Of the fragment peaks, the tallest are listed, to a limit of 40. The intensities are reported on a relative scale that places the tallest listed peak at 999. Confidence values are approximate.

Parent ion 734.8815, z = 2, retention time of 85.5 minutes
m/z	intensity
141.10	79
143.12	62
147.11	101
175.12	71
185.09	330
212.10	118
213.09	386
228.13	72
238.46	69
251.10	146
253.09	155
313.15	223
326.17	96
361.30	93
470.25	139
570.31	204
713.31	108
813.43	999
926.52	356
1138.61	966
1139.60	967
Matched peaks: 175.12 y1 +R; 470.25 y4 +HSA; 813.43 y7 +PFV; 926.52 y8 +L; 1138.61 y10 +PD; 212.10 b3-H2O; 313.15 b4-H2O; 185.09 int(PD-CO); 213.09 int(PD); 326.17 int(PDL); 1139.60 y10+i
Proposed sequence: AGTTPDLPFVHSAR
How sure: highly likely, 90%
Close rivals: -
Mods: none | Chemical formula: C65H101N19O20 | Calculated monoisotopic mass: 1467.7470 Da | Mass error: +1.0 ppm | Precursor neutral mass: 1467.748 Da

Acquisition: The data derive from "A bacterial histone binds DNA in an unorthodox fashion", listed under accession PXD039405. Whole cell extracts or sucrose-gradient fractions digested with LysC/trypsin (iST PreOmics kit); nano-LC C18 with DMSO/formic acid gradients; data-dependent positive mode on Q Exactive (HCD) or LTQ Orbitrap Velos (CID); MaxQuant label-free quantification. Sample details: organism: Bdellovibrio bacteriovorus; material: cells; extract: whole cell extract; method: Q Exactive, HCD, 120 min gradient. Proteins were cut into peptides with trypsin. Tandem mass spectra were obtained by HCD.